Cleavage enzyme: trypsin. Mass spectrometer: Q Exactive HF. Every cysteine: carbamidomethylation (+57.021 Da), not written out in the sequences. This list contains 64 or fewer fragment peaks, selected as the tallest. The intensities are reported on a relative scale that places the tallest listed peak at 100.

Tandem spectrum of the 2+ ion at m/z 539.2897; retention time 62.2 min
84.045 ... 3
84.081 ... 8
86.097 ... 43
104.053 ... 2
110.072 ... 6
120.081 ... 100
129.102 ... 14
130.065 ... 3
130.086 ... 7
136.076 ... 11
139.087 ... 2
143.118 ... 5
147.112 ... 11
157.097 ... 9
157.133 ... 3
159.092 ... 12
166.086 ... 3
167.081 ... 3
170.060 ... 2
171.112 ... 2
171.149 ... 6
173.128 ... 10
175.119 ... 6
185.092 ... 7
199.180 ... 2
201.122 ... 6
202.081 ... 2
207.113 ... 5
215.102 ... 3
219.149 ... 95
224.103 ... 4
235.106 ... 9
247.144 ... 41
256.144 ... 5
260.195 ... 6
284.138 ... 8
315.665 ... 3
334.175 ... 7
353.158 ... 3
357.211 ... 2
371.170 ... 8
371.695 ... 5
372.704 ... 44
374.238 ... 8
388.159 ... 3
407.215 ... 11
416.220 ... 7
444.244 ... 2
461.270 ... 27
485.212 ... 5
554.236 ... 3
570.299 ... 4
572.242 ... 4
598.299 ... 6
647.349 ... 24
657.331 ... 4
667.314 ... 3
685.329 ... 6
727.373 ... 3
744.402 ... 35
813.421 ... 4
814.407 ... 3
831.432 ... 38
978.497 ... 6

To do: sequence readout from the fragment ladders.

For the precursor at m/z 539.2897 in charge state 2+, the neutral mass is 1076.565 Da.

Beginning at water plus a proton (19.018), read the y ions from the C-terminus:
y1 147.112: +128.094 = K
y2 260.195: +113.083 = L/I
y3 374.238: +114.043 = N
y4 461.270: +87.032 = S
y5 647.349: +186.079 = W
y6 744.402: +97.053 = P
y7 831.432: +87.030 = S
y8 978.497: +147.065 = F
Beyond the last y ion, up to the whole peptide (MH+): 99.08 = V

The b ladder begins at 1.007 (a proton) and is read from the N-terminus:
b2 247.144: +246.137 = a gap that could be F + V
b3 334.175: +87.031 = S

The peptide VFSPWSNLK is the match, with a theoretical mass of 1076.565 Da. The ladders do not distinguish L from I.

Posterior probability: 99%
Peak assignments: imm(K-NH3) 84.08, imm(L/I) 86.10, imm(F) 120.08, y1-H2O 129.10, y1-NH3 130.09, y1 147.11, internal SP-CO 157.10, imm(W) 159.09, internal SP-H2O 167.08, internal SP 185.09, internal SN 202.08, internal FS-CO 207.11, a2 219.15, internal FS 235.11, b2 247.14, internal PW-CO 256.14, y2 260.20, internal PW 284.14, y5-NH3^2+ 315.67, b3 334.18, internal SPW-H2O 353.16, y3-NH3 357.21, internal SPW 371.17, y6^2+ 372.70, y3 374.24, internal WSN 388.16, y7-H2O^2+ 407.22, y7^2+ 416.22, y4-NH3 444.24, y4 461.27, internal PWSN 485.21, internal PWSNL 598.30, y5 647.35, y6-NH3 727.37, y6 744.40, y7-H2O 813.42, y7-NH3 814.41, y7 831.43, y8 978.50